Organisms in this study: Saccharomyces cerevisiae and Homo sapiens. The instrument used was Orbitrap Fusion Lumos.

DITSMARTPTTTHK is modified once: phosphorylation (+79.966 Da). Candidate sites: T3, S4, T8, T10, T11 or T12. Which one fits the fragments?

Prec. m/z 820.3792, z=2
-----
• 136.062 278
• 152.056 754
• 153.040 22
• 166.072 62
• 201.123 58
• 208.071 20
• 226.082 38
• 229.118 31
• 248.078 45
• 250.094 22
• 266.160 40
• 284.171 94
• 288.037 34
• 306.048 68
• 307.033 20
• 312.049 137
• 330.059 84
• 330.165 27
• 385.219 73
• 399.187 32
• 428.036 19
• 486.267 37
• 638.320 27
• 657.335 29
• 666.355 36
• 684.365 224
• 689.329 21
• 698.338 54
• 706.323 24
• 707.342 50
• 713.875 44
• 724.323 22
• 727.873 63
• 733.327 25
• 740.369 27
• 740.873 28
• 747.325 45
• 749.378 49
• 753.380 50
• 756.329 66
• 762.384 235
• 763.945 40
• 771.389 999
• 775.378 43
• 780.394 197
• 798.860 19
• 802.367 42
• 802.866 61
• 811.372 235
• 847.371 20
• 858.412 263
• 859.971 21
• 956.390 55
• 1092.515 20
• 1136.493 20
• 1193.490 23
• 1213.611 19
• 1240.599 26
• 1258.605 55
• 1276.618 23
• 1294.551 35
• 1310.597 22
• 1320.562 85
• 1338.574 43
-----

When tested against y6 at 684.365 and b8 at 956.390, the placement at T8 holds and the placement at T10 does not. Localization to T8 is in line with y4 at 486.267, y6 at 684.365 and b8 at 956.390; localization to T11 is not. A fit to b7 at 775.378 and y9 at 1092.515 is obtained with T8 and not with S4. The site is T8, that is, DITSMART(+79.97)PTTTHK.

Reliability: probable, 95%
Peak annotations: a2 = 201.12; b2 = 229.12; y2-18 = 266.16; y2 = 284.17; b3 = 330.17; y3 = 385.22; b4-18 = 399.19; y4 = 486.27; y12-98^2+ = 657.34; y6-18 = 666.36; y6 = 684.37; b13-98^2+ = 698.34; y12^2+ = 706.32; y13-98^2+ = 713.88; b13^2+ = 747.33; parent-98^2+ = 771.39; b7 = 775.38; parent-18^2+ = 811.37; y7-18 = 847.37; b8-98 = 858.41; b8 = 956.39; y9 = 1092.52; b12-98 = 1258.61; y11 = 1310.60; b12-18 = 1338.57